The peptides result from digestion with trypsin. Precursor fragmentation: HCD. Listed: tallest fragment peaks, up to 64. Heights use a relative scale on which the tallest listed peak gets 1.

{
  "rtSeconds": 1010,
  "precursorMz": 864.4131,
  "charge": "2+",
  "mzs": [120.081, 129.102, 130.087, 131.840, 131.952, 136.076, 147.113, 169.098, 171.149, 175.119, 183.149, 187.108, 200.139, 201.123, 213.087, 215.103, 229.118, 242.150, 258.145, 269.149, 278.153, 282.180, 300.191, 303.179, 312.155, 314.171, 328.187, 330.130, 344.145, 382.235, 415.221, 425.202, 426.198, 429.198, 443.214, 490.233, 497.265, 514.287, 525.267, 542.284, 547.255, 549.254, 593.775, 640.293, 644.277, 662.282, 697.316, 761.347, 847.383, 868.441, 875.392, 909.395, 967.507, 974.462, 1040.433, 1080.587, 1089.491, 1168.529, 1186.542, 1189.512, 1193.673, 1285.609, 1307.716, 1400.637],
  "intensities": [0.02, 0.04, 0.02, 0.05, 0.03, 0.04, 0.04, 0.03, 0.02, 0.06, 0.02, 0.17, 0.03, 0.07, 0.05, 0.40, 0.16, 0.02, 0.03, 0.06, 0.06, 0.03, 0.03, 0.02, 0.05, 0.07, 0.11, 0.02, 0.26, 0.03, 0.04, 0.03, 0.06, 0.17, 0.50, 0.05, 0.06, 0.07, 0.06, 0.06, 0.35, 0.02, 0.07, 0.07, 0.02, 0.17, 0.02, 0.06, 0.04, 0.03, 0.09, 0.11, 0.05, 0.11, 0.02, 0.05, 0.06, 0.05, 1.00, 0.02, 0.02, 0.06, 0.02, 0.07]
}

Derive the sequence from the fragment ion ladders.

Since the precursor at m/z 864.4131 has charge 2+, its neutral mass is 1726.812 Da.

y-ion ladder, read starting at the C-terminus, from H2O plus a proton (19.018):
y1 147.113: +128.095 = K
y2 278.153: +131.040 = M
y4 490.233: +212.080 = perhaps D + P (order unknown)
y5 547.255: +57.022 = G
y6 662.282: +115.027 = D
y7 761.347: +99.065 = V
y8 875.392: +114.045 = N
y9 974.462: +99.070 = V
y10 1089.491: +115.029 = D
y11 1186.542: +97.051 = P
y12 1285.609: +99.067 = V
y13 1400.637: +115.028 = D
Step from the last y ion to MH+: 327.18 = unidentified residues

Here is the b series, read from the N-terminus and starting from a proton (1.007):
b2 215.103: +214.096 = perhaps D + V (order unknown)
b3 328.187: +113.084 = L/I
b4 443.214: +115.027 = D
b5 542.284: +99.070 = V

Sequence with mass gaps: {214.096}LDVPDVNVDG{212.080}MK. Any L could be I.

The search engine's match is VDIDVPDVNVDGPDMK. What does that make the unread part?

- VD: calculated 214.095, observed 214.096
- PD: calculated 212.080, observed 212.080
Calculated mass 1726.808 Da; observed 1726.812 Da.

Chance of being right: 99%
Ions assigned: 147.113 is y1 | 278.153 is y2 | 490.233 is y4 | 547.255 is y5 | 662.282 is y6 | 761.347 is y7 | 875.392 is y8 | 974.462 is y9 | 1089.491 is y10 | 1186.542 is y11 | 593.775 is y11 2+ | 1285.609 is y12 | 1400.637 is y13 | 215.103 is b2 | 328.187 is b3 | 443.214 is b4 | 542.284 is b5 | 129.102 is y1-H2O | 130.087 is y1-NH3 | 644.277 is y6-H2O | 429.198 is y8-H2O 2+ | 1168.529 is y11-H2O | 425.202 is b4-H2O | 187.108 is a2 | 300.191 is a3 | 415.221 is a4 | 514.287 is a5 | 201.123 is internal-DI-CO | 213.087 is internal-PD | 229.118 is internal-DI | 312.155 is internal-DVP | 344.145 is internal-DID | 426.198 is internal-PDVN | 525.267 is internal-PDVNV | 640.293 is internal-PDVNVD